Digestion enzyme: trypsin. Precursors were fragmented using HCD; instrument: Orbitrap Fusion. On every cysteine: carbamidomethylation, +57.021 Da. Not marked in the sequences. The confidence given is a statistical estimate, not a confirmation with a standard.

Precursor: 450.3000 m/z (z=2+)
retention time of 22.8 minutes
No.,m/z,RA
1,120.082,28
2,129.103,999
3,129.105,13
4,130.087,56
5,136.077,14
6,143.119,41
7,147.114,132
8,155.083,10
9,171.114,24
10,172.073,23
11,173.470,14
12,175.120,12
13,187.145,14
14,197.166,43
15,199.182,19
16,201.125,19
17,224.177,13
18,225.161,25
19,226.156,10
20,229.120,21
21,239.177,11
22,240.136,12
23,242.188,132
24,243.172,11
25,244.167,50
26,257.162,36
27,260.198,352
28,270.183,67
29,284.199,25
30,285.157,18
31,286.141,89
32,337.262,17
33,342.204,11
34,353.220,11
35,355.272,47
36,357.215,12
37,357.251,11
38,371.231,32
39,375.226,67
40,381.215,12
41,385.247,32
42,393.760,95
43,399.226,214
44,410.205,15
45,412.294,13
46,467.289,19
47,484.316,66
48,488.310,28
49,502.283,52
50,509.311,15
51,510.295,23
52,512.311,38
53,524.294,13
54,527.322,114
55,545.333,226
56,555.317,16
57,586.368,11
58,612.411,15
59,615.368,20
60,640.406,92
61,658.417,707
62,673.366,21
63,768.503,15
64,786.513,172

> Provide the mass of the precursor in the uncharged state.
That works out to 898.585 Da: (m/z − 1.00728) × 2.

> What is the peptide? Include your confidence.
IKLGLDLK
P(correct): 0.99

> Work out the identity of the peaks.
129.103 [y1-H2O] | 130.087 [y1-NH3] | 143.119 [int. LG-CO] | 147.114 [y1] | 171.114 [int. LG] | 201.125 [int. LD-CO] | 224.177 [b2-H2O] | 225.161 [b2-NH3] | 229.120 [int. LD] | 242.188 [b2] | 243.172 [y2-NH3] | 260.198 [y2] | 284.199 [int. LGL] | 286.141 [int. GLD] | 337.262 [b3-H2O] | 342.204 [int. LDL] | 355.272 [b3] | 357.215 [y3-H2O] | 375.226 [y3] | 385.247 [y7-NH3 2+] | 393.760 [y7 2+] | 399.226 [int. LGLD] | 412.294 [b4] | 488.310 [y4] | 527.322 [y5-H2O] | 545.333 [y5] | 612.411 [a6] | 640.406 [b6] | 658.417 [y6] | 768.503 [y7-H2O] | 786.513 [y7]

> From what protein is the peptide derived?
Multifunctional fusion protein (secF, A0A6G7GKN5, Kuenenia stuttgartiensis), residues 92 to 99 (not unique: other genes encoding it, 1).

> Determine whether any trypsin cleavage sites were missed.
Cleavage was missed after K2, for a total of 1.